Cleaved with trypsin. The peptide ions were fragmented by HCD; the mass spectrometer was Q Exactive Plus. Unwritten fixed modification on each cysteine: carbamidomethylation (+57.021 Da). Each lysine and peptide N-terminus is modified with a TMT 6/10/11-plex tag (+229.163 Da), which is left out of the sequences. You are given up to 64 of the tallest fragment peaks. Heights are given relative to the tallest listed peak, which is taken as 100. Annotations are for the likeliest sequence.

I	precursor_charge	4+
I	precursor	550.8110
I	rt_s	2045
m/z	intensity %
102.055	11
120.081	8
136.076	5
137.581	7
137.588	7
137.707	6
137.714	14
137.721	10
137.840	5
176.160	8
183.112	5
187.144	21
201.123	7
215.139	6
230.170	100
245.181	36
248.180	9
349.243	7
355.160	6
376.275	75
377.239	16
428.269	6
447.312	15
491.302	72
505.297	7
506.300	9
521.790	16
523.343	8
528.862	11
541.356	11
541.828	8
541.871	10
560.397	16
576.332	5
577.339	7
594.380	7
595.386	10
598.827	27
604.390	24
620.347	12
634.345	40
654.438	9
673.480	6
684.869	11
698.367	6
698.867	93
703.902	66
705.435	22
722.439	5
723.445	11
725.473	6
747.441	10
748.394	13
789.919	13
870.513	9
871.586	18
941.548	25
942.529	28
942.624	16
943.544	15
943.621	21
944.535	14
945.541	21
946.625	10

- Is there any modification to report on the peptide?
  Negative.

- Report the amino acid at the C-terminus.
  K, that is, lysine.

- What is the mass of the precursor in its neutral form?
  Result 2199.215 Da; calc: (m/z − 1.00728) × 4.

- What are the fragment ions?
  230.17 = intact tag | 698.87 = b11 2+ | 376.28 = y1 | 491.30 = y2 | 634.35 = b10 2+ | 598.83 = b9 2+ | 604.39 = y3 | 705.44 = y4 | 521.79 = b7 2+ | 748.39 = b12 2+ | 789.92 = b13-H2O 2+ | 102.06 = imm. E | 355.16 = int AEPG

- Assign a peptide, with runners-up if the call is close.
  VDRLEAEPGAEVTLDK
Confidence: confident